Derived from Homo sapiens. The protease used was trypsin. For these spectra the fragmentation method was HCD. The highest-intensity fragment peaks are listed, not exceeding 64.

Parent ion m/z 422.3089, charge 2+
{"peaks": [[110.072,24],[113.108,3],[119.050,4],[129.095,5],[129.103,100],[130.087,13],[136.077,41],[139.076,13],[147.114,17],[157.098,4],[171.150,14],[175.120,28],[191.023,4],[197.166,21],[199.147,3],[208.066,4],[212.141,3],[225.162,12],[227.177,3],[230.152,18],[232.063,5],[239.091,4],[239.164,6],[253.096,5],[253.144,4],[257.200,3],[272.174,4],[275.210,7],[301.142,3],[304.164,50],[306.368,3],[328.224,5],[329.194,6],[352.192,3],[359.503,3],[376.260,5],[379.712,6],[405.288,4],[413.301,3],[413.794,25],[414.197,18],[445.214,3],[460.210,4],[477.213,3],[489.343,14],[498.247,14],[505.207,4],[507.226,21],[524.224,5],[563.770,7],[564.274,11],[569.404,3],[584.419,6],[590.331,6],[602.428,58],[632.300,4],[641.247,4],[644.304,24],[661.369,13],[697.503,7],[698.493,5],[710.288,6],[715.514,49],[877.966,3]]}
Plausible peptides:
- KILLTKK (0.99)
Mods: none; Chemical formula: C40H78N10O9; Monoisotopic mass: 842.5953 Da; Mass error: +9.4 ppm; Bonds covered: 6 of 6; Protein's organism: Homo sapiens; Stretches of unproven order: none
Assigned peaks: 129.103 y1-H2O; 130.087 y1-NH3; 147.114 y1; 225.162 b2-NH3; 257.200 y2-H2O; 275.210 y2; 328.224 int LLT; 376.260 y3; 413.301 p-H2O^2; 413.794 p-NH3^2; 489.343 y4; 569.404 b5; 584.419 y5-H2O; 602.428 y5; 697.503 b6; 698.493 y6-NH3; 715.514 y6